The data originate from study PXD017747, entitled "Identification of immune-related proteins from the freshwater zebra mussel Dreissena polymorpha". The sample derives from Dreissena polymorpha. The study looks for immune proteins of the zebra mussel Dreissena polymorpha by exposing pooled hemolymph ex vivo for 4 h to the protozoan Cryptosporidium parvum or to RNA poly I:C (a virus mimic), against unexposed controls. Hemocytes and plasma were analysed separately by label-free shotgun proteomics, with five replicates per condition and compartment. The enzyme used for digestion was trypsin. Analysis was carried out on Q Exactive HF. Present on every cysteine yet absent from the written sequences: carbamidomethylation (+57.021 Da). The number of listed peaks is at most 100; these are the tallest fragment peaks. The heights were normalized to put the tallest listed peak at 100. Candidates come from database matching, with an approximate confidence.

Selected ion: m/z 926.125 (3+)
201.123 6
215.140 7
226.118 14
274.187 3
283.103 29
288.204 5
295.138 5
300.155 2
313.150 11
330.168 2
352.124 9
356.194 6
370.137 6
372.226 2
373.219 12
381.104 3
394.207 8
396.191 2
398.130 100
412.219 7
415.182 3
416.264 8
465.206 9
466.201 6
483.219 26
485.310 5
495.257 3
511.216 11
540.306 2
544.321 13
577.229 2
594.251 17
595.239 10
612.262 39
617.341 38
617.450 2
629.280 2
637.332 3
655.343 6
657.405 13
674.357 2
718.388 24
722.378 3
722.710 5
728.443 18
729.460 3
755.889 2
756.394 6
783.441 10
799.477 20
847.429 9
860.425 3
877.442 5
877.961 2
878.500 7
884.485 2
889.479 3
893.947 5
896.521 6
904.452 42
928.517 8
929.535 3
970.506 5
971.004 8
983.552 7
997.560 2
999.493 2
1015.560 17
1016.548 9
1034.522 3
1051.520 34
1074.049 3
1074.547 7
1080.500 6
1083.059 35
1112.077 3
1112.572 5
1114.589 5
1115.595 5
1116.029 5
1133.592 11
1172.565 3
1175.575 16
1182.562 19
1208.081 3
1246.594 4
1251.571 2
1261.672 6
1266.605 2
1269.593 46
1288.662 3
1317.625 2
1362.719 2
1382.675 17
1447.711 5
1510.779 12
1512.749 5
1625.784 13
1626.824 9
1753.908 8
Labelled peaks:
373.22 → y3
617.34 → y5
718.39 → y6
847.43 → y7
904.45 → y8
1051.52 → y9
1182.56 → y10
1269.59 → y11
1382.68 → y12
1510.78 → y13
755.89 → y13++
1625.78 → y14
1753.91 → y15
877.44 → y15++
970.51 → y17++
1034.52 → y18++
1083.06 → y19++
283.10 → b3
398.13 → b4
511.22 → b5
612.26 → b6
1266.61 → b12
356.19 → y3-NH3
1251.57 → y11-H2O
1074.05 → y19-H2O++
1074.55 → y19-NH3++
381.10 → b4-NH3
594.25 → b6-H2O
595.24 → b6-NH3
370.14 → a4
483.22 → a5
201.12 → LS internal
215.14 → IT internal
226.12 → PQ internal
295.14 → PQS-H2O internal
313.15 → PQS internal
330.17 → DIT internal
372.23 → KDK internal
412.22 → PQSV internal
485.31 → KDKL internal
655.34 → PQSVKD internal
971.00 → y17++ M+1
Candidate peptides:
* [-17.0265]-QGNDITPQSVKDKLSMFGETPFPTR | 0.99
Modified residues: cyclisation to pyroglutamate on the N-terminus; Explained intensity: 66%; Backbone bonds with an ion: 18 of 24; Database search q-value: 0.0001; Source protein: Uncharacterized protein (DPMN_108715, A0A9D4K9F4); Location: 647-671; Precursor neutral mass: 2775.353 Da; Residues the ladder does not order: Q1-N3, S9-V10, P21-F22, P23-R25